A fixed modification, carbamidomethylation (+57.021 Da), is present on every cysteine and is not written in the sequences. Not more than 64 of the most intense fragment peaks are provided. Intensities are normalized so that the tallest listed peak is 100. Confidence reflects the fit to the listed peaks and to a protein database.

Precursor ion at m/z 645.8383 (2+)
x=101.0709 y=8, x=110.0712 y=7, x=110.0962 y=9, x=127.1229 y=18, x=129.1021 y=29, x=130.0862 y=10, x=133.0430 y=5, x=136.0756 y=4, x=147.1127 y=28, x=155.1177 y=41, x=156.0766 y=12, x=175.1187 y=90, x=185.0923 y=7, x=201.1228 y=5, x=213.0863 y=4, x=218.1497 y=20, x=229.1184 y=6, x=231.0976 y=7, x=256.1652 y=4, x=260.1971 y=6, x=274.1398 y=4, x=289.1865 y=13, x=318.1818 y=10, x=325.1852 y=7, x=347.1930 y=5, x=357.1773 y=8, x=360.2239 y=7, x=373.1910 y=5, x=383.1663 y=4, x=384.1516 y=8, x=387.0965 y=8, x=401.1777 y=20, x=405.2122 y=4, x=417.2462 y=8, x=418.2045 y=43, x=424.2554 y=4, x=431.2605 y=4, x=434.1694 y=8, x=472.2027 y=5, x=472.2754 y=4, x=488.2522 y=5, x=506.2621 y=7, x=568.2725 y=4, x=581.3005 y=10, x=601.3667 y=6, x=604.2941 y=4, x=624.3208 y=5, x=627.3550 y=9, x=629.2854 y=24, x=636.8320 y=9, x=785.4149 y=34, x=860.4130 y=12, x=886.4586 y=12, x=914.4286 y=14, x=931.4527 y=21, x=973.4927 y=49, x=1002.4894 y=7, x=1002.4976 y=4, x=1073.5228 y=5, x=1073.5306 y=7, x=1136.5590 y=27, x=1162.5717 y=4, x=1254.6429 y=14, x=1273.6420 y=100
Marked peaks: y1 +K 147.1127 | y2 +A 218.1497 | y3 +A 289.1865 | y4 +A 360.2239 | y5 +A 431.2605 | y8 +PEQ 785.4149 | y9 +T 886.4586 | y10 +S 973.4927 | y11 +Y 1136.5590 | b1 +[+26.0157]-K 155.1177 | b2 +Y 318.1818 | b3 +S 405.2122 | b4 +T 506.2621 | b7 +PEQ 860.4130 | b8 +A 931.4527 | b9 +A 1002.4894 | b10 +A 1073.5228 | y1-H2O 129.1021 | y1-NH3 130.0862 | y2-NH3 201.1228 | b4-H2O 488.2522 | b8-NH3 914.4286 | a1 127.1229 | prec-H2O^2 636.8320 | internal PEQAAA 568.2725 | Q immonium 101.0709 | Y immonium 136.0756
Best candidate: [+26.0157]-KYSTPEQAAAAK
Confidence in the match: high
Modifications: an acetaldehyde adduct on the N-terminus; Calculated monoisotopic mass: 1289.6616 Da; Mass error: +0.4 ppm; Cleavages seen: 9 of 11; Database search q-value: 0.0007; Measured neutral mass: 1289.662 Da

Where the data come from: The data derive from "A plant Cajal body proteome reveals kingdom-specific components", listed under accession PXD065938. Sample species: Nicotiana benthamiana. Recorded for this sample: material: leaf nuclear fractions and isolated Cajal bodies; extract: fluorescence-activated sorted nuclei and particles, crosslink reversed; method: label-free, Orbitrap Exploris 480, top20 HCD; pooled peak list. Cleavage enzyme: trypsin. The peak lists were processed by MaxQuant, which moves fragments of known charge to their 1+ m/z.